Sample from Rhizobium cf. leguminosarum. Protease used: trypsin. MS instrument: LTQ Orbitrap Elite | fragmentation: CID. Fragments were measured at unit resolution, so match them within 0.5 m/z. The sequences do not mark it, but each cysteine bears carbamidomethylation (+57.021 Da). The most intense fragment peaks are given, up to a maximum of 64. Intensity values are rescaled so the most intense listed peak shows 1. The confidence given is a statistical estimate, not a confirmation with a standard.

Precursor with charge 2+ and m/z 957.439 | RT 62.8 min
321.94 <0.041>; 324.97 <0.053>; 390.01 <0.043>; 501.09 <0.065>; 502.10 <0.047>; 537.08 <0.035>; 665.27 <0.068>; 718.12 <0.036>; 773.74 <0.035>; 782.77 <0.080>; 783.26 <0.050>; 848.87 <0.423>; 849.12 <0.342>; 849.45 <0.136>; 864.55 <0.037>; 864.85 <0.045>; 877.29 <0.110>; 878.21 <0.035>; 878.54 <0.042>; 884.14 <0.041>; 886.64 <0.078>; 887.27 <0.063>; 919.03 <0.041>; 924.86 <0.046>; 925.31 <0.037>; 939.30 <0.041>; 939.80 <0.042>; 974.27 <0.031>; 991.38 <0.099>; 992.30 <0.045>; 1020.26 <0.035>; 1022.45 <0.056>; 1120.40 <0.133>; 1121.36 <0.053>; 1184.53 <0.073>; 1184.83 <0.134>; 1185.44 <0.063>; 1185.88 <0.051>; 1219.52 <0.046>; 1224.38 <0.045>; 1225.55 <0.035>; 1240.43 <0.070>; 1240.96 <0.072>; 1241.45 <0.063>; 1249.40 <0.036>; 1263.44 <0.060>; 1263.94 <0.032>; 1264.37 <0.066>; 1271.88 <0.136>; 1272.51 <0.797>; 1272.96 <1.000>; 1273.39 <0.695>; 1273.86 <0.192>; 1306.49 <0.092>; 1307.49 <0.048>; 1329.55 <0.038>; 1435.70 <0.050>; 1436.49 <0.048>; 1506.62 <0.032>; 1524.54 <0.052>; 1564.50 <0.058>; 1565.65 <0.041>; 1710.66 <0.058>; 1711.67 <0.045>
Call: WYEESVENPDKFWGK (90%)
Monoisotopic mass: 1912.8632 Da | Cleavages seen: 10 of 14 | Neutral mass: 1912.863 Da
Peak labels:
| m/z | ion |
|---|---|
| 1120.40 | y9 |
| 877.29 | y7 |
| 991.38 | y8 |
| 1306.49 | y11 |
| 782.77 | y13++ |
| 665.27 | y5 |
| 1121.36 | y9 M+1 |
| 1524.54 | b12 |
| 1435.70 | y12 |
| 1307.49 | y11 M+1 |
| 1219.52 | y10 |
| 992.30 | y8 M+1 |
| 390.01 | y3 |
| 1249.40 | b10 |
| 537.08 | y4 |
| 878.21 | y7 M+1 |
| 1020.26 | b8-NH3 |
| 1506.62 | b12-H2O |
| 974.27 | y8-NH3 |